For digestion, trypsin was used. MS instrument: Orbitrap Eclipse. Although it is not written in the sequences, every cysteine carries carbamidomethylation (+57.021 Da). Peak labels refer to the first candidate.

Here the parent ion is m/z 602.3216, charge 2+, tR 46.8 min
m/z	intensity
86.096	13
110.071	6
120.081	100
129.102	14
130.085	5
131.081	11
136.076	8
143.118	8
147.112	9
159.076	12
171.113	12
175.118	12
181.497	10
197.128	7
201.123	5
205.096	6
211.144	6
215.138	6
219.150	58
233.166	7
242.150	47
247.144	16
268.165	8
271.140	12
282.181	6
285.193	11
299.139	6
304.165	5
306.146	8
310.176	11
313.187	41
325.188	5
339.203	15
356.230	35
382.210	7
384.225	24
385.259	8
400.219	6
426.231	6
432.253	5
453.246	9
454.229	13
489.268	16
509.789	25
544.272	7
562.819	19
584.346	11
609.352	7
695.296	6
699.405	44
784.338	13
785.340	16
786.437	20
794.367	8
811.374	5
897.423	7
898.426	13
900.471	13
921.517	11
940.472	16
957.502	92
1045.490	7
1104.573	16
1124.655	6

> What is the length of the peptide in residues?
The peptide is 11 residues long.

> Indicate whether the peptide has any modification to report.
No.

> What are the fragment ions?
147.112 (y1 +K), 489.268 (y4 +NEV), 699.405 (y6 +PI), 786.437 (y7 +S), 957.502 (y9 +GN), 1104.573 (y10 +F), 247.144 (b2 +VF), 304.165 (b3 +G), 129.102 (y1-H2O), 130.085 (y1-NH3), 584.346 (y5-H2O), 940.472 (y9-NH3), 544.272 (y10-NH3++), 219.150 (a2), 205.096 (internal FG), 211.144 (internal PI), 325.188 (internal PIN), 454.229 (internal PINE), 86.096 (immonium L/I), 120.081 (immonium F)

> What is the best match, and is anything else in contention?
- VFGNSPINEVK: very strong

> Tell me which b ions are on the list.
b2 and b3.